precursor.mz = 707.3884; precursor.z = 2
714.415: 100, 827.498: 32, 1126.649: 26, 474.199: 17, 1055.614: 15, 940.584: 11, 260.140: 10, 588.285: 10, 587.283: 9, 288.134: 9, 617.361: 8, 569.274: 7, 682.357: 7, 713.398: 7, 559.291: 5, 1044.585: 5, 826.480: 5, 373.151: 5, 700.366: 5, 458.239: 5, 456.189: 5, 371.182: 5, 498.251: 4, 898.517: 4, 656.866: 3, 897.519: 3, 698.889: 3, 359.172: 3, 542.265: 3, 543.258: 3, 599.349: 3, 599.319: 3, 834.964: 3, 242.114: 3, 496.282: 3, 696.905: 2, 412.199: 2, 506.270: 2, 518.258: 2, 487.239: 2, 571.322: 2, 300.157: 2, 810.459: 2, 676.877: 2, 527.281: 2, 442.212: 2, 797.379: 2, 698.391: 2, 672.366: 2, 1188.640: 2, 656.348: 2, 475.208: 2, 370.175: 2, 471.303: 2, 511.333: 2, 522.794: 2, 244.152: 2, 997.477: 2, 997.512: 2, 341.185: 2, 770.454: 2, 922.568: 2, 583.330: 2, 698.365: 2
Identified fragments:
  617.361 y5
  714.415 y6
  827.498 y7
  940.584 y8
  1055.614 y9
  1126.649 y10
  656.866 y11(2+)
  288.134 b2
  359.172 b3
  474.199 b4
  587.283 b5
  700.366 b6
  599.349 y5-18
  810.459 y7-17
  922.568 y8-18
  456.189 b4-18
  569.274 b5-18
  682.357 b6-18
  260.140 a2
  559.291 a5
  698.391 p-18(2+)
  698.889 p-17(2+)
  300.157 internal ADL
Suggested sequence: TWADLLPS[Formyl]ILEK
Confidence: very likely
Precursor error: +5.0 ppm
Bond coverage: 7 of 11
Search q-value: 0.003
Order not shown by the fragments: S8-K12

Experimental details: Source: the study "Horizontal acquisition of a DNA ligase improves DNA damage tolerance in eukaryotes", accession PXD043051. Sample origin: Adineta vaga. Recorded for this sample: material: whole animal soluble protein extract. Proteins were cut into peptides with trypsin. Recorded on timsTOF Pro.